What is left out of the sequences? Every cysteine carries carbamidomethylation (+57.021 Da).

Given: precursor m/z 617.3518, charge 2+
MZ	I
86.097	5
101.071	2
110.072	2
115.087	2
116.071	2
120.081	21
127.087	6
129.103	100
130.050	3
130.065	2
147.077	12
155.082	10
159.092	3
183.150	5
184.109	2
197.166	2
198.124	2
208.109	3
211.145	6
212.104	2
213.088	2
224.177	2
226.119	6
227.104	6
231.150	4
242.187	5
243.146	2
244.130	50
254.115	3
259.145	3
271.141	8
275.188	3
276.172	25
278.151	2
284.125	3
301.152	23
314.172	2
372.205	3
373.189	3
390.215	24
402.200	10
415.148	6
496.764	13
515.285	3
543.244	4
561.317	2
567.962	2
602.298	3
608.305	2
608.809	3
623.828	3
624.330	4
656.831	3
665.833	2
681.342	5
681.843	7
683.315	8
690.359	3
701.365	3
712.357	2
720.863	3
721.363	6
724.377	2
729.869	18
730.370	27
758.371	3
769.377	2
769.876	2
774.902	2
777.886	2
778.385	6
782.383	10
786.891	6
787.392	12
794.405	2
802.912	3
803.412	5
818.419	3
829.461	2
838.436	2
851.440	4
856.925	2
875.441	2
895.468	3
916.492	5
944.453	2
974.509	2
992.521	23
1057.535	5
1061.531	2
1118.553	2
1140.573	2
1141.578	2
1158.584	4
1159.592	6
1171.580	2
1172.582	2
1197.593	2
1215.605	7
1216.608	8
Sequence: KLPLVGGHEGAGV
Match confidence: very likely, 90%
PTMs: none
Elemental formula: C55H92N16O16
Theoretical neutral mass: 1232.6877 Da
Error: +1.1 ppm
Cleavages seen: 4 of 12
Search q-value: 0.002
Protein match: Alcohol dehydrogenase 1 (ADH1, P00330)
Residues: 60-72
Taxon: Saccharomyces cerevisiae
Residues the ladder does not order: K1-L2, G6-V13
Labelled peaks: {"imm(L/I)": 86.10, "imm(H)": 110.07, "b2-H2O": 224.18, "b2": 242.19, "y11²⁺": 496.76, "y8": 683.32, "y9": 782.38, "y10": 895.47, "y11-H2O": 974.51, "y11": 992.52}

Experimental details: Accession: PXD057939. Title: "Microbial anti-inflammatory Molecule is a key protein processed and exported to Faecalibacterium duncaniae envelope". The sample analysed here came from Faecalibacterium duncaniae. Sample conditions: strain: A2-165; medium: BHIS-GAC (brain heart infusion, yeast extract, glucose, acetate, cysteine); material: culture supernatant; extract: Oasis HLB solid-phase extraction, 10 kDa filtrate (peptides); time: 25 h (late stationary phase). Peptides analyzed as is, no protease digest. Fragmentation: HCD; instrument: Orbitrap Fusion Lumos.